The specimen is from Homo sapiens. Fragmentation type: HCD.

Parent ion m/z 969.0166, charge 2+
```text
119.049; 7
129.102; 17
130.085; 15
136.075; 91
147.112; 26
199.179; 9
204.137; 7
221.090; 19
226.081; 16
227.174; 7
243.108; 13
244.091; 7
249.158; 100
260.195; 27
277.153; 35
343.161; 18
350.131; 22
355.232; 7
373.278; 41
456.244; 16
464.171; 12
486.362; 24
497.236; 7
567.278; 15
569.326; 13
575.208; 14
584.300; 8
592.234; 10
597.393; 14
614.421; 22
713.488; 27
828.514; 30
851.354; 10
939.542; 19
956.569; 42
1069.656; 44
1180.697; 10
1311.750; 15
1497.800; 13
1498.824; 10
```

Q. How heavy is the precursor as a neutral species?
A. 1936.019 Da, calculated as (m/z − 1.00728) × 2.

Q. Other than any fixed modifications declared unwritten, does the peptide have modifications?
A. No, nothing to report.

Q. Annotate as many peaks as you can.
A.
  147.11 y1
  260.20 y2
  373.28 y3
  486.36 y4
  614.42 y5
  713.49 y6
  828.51 y7
  956.57 y8
  1069.66 y9
  1311.75 y11
  277.15 b2
  497.24 b4
  129.10 y1-H2O
  130.09 y1-NH3
  597.39 y5-NH3
  939.54 y8-NH3
  851.35 b7-NH3
  249.16 a2
  199.18 int(IL-CO)
  221.09 int(YG)
  226.08 int(EN-H2O)
  227.17 int(IL)
  243.11 int(NQ)
  244.09 int(EN)
  343.16 int(QDV)
  350.13 int(YGE)
  355.23 int(QIL)
  456.24 int(LQDV)
  464.17 int(YGEN)
  136.08 Y immonium

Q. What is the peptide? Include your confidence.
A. YIYGENQLQDVQILLK [high]